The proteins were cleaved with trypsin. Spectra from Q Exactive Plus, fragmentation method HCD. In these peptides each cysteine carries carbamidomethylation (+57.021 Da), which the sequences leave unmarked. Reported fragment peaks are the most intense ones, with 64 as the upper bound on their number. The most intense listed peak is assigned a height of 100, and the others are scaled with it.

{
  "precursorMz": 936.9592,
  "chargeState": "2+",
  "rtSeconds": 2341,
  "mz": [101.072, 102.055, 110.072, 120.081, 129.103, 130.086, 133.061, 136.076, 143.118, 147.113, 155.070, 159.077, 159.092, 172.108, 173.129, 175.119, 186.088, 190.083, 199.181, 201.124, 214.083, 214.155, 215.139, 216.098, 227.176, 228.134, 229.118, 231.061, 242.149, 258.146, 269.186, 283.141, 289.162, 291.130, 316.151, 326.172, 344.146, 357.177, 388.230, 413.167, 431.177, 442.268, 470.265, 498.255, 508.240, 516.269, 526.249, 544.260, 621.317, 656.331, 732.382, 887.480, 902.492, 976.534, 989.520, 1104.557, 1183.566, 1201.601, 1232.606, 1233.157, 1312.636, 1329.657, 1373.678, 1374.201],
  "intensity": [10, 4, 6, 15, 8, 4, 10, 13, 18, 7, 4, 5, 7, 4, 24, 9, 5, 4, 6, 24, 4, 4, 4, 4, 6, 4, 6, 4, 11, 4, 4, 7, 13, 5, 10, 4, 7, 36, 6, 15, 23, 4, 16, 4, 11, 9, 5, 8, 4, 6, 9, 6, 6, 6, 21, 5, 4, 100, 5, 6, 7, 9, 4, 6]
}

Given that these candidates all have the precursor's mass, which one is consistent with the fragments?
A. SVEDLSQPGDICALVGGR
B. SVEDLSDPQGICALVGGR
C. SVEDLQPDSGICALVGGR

Choice C, SVEDLQPDSGICALVGGR. Count of matched b and y ions: 8 for A, 9 for B and 12 for C.

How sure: firm, 99%
Annotation:
m/z 101.072: immonium Q
m/z 102.055: immonium E
m/z 175.119: y_1
m/z 201.124: int VE-CO
m/z 214.155: int LQ-CO
m/z 229.118: int VE
m/z 242.149: int LQ
m/z 258.146: int SGI
m/z 289.162: y_3
m/z 316.151: b_3
m/z 344.146: int VED
m/z 357.177: int DLQ
m/z 388.230: y_4
m/z 413.167: b_4-H2O
m/z 431.177: b_4
m/z 516.269: a_5
m/z 526.249: b_5-H2O
m/z 544.260: b_5
m/z 656.331: y_13-H2O++
m/z 732.382: y_7
m/z 902.492: y_9
m/z 989.520: y_10
m/z 1104.557: y_11
m/z 1201.601: y_12
m/z 1312.636: y_13-NH3
m/z 1329.657: y_13